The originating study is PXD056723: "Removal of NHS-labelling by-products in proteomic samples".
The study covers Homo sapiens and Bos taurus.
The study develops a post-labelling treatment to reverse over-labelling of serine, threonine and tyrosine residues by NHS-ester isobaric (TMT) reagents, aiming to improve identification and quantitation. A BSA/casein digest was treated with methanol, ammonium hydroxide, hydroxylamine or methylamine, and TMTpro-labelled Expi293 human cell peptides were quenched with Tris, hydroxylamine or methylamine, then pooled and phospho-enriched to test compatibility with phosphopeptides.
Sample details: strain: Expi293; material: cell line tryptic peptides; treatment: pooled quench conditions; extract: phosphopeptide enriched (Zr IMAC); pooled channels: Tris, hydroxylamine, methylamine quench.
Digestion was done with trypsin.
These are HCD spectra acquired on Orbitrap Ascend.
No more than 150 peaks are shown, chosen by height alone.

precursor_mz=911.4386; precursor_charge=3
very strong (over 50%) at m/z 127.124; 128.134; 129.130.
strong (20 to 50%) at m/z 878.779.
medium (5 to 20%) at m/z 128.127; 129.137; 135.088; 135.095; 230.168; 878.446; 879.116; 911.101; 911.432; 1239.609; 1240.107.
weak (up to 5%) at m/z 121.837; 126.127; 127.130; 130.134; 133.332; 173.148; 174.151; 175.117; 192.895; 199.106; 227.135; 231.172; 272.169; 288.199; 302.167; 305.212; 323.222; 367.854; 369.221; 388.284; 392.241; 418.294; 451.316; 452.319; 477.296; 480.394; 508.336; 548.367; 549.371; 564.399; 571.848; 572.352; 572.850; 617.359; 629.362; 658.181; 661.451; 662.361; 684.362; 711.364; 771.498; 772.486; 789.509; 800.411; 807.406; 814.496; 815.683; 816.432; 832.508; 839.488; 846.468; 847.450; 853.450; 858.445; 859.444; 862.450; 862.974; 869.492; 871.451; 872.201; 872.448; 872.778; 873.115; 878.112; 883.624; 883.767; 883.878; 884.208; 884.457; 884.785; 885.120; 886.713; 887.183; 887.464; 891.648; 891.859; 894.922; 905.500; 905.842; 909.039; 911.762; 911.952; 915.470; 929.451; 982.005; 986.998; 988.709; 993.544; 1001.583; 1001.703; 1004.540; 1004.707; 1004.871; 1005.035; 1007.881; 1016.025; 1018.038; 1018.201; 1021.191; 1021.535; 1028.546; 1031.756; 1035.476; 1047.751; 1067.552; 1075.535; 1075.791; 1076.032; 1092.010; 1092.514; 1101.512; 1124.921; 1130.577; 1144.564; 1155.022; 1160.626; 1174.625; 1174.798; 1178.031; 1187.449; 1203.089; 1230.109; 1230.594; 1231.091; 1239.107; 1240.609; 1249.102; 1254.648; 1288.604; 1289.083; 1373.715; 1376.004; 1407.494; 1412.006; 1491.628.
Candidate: [+304.2071]-SLNPMFNHTM[+15.9949]VYDGFGPTDLR 35%
Observed mass: 2731.294 Da
Assigned peaks:
y1	175.117
y2	288.199
y8	862.450
y11	1239.609
b1	392.241
b5	847.450
b12++	878.446
precursor+++	911.432
intact tag	305.212
reporter	126.127
reporter	127.124
reporter	127.130
reporter	128.127
reporter	128.134
reporter	129.130
reporter	129.137
reporter	130.134
precursor+++ 13C	911.762
y11 13C	1240.609